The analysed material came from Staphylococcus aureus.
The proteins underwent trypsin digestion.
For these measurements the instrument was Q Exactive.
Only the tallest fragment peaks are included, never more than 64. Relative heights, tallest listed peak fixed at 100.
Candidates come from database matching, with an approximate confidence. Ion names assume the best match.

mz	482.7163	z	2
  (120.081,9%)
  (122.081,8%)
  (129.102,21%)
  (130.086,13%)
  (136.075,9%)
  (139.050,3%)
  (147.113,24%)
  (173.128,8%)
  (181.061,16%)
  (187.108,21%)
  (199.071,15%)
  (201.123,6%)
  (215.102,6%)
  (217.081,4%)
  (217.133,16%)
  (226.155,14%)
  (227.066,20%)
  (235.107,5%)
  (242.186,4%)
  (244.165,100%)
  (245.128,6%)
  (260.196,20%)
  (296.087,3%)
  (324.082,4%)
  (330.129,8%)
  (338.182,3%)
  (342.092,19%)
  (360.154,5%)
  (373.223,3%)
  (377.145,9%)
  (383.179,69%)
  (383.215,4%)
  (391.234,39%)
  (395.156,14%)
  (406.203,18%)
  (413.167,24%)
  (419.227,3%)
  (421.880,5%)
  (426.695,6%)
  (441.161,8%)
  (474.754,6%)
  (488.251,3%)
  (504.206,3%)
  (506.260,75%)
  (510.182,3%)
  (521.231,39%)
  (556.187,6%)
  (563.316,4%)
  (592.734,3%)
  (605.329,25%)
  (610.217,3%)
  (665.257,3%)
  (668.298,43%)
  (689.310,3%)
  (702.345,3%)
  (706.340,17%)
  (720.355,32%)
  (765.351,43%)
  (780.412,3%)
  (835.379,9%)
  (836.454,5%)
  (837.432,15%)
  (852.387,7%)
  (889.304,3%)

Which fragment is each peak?
147.113 y1, 244.165 y2, 391.234 y3, 506.260 y4, 605.329 y5, 720.355 y6, 835.379 y7, 129.102 y1-18, 130.086 y1-17, 226.155 y2-18, 373.223 y3-18, 488.251 y4-18, 702.345 y6-18, 227.066 b2-18, 342.092 b3-18, 441.161 b4-18, 556.187 b5-18, 217.081 a2, 187.108 int DV-28, 215.102 int DV, 217.133 int FP-28, 245.128 int FP, 330.129 int DDV, 360.154 int DFP, 120.081 immonium F

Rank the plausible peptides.
EDDVDFPK, 99%

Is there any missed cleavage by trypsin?
No site was missed.

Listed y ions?
y1, y2, y3, y4, y5, y6 and y7.